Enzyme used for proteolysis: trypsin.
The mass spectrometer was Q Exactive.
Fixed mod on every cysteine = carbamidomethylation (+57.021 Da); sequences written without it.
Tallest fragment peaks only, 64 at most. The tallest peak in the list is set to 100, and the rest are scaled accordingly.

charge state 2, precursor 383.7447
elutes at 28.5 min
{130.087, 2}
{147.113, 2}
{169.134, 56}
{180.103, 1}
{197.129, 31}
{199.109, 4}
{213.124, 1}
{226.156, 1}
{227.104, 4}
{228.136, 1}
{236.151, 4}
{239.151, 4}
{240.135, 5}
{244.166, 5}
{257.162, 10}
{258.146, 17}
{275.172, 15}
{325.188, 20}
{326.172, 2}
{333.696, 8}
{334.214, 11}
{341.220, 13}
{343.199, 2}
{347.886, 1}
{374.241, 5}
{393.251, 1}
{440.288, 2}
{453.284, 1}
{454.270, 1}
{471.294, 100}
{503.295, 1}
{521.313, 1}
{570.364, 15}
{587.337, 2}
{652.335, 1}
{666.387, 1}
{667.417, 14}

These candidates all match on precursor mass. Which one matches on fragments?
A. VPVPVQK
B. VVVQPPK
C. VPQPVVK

Option A. The b and y ions that match come to 10 for A, 5 for B and 7 for C.

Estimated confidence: high
Marked peaks: 147.11 (y1+ +K), 275.17 (y2+ +Q), 374.24 (y3+ +V), 471.29 (y4+ +P), 236.15 (y4++), 570.36 (y5+ +V), 667.42 (y6+ +P), 334.21 (y6++), 197.13 (b2+ +VP), 393.25 (b4+ +VP), 130.09 (y1-NH3+), 257.16 (y2-H2O+), 258.15 (y2-NH3+), 453.28 (y4-H2O+), 454.27 (y4-NH3+), 169.13 (a2+), 228.14 (VQ internal), 325.19 (PVQ internal), 521.31 (PVPVQ internal)